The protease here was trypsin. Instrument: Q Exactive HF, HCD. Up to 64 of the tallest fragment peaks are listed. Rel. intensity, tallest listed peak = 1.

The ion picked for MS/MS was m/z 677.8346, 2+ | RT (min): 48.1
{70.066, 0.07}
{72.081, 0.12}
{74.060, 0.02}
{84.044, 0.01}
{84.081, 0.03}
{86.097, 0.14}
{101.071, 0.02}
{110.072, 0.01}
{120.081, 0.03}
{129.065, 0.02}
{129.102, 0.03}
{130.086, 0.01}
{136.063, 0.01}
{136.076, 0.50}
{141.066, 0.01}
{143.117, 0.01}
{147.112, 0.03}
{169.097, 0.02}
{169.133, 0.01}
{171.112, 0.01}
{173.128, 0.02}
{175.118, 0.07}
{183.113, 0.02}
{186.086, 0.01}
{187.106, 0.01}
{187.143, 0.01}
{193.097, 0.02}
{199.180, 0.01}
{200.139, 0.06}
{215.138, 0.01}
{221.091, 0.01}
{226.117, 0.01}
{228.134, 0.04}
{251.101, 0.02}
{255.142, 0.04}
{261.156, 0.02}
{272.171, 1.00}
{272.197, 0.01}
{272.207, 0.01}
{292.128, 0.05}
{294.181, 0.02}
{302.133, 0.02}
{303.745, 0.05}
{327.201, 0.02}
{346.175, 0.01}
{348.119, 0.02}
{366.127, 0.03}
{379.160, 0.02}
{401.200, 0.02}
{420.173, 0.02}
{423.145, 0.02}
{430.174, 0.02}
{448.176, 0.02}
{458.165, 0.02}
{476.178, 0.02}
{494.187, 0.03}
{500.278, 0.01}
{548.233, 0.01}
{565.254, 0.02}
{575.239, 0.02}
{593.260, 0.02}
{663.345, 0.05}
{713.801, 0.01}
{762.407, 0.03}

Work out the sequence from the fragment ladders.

With a charge of 2+, the precursor at m/z 677.8346 amounts to 1353.655 Da as a neutral molecule.

y series, read from the C-terminus, starting from water plus a proton (19.018):
y1 175.118: +156.100 = R
y2 272.171: +97.053 = P
y4 500.278: +228.107 = a mass that would fit D + L/I, or E + V, or M + P
y5 663.345: +163.067 = Y
y6 762.407: +99.062 = V
Between the last y ion and the whole peptide (MH+): 592.25 = a gap, not read here

For the b series, read from the N-terminus and start from a proton (1.007):
b 129.065: +128.058 = a mass that would fit Q, or A + G
b 292.128: +163.063 = Y
b 379.160: +87.032 = S
b 494.187: +115.027 = D
b 593.260: +99.073 = V

Reading, N- to C-terminus: {128.058}YSDVVY{228.107}PR (unresolved stretches are given as masses).

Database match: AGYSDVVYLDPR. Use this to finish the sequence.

Gap 128.058 -> AG (128.059)
Gap 228.107 -> LD (228.111)
The peptide's calculated mass is 1353.656 Da.

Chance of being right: 99%
Marked peaks: imm. P at 70.066; imm. V at 72.081; imm. L/I at 86.097; a(2) at 101.071; b(2) at 129.065; imm. Y at 136.076; y(1) at 175.118; internal GY-CO at 193.097; internal GY at 221.091; internal YS at 251.101; y(2)-NH3 at 255.142; y(2) at 272.171; b(3) at 292.128; internal SDV at 302.133; internal YSD-H2O at 348.119; internal YSD at 366.127; b(4) at 379.160; internal SDVV at 401.200; b(5)-H2O at 476.178; b(5) at 494.187; y(4) at 500.278; b(6)-H2O at 575.239; b(6) at 593.260; y(5) at 663.345; y(6) at 762.407